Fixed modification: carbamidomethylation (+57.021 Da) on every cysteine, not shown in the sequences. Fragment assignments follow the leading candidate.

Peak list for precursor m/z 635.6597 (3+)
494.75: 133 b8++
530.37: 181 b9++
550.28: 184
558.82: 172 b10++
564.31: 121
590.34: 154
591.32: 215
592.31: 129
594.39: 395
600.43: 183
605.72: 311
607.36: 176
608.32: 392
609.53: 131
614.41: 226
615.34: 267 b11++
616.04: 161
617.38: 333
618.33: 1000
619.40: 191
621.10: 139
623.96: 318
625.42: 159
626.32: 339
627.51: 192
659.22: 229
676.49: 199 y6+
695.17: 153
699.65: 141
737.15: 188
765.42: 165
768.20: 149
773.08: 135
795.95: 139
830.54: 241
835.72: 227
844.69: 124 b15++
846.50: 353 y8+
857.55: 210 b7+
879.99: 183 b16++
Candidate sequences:
1. [+43.0058]-VKNLTEEMAGLDETIAK | 0.55
2. VK[+43.0058]NLTEEMAGLDETIAK | 0.20
The doubt is over which residue is modified.
Precursor neutral mass: 1903.957 Da

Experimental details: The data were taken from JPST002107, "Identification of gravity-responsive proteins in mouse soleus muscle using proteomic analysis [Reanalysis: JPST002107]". Organism: Mus musculus. Conditions of this sample: strain: C57BL/6J; material: soleus muscle; treatment: hindlimb unloading. The proteins had been digested by trypsin. Which instrument? LTQ Orbitrap Elite. Low-resolution MS/MS; allow 0.5 m/z on fragment masses.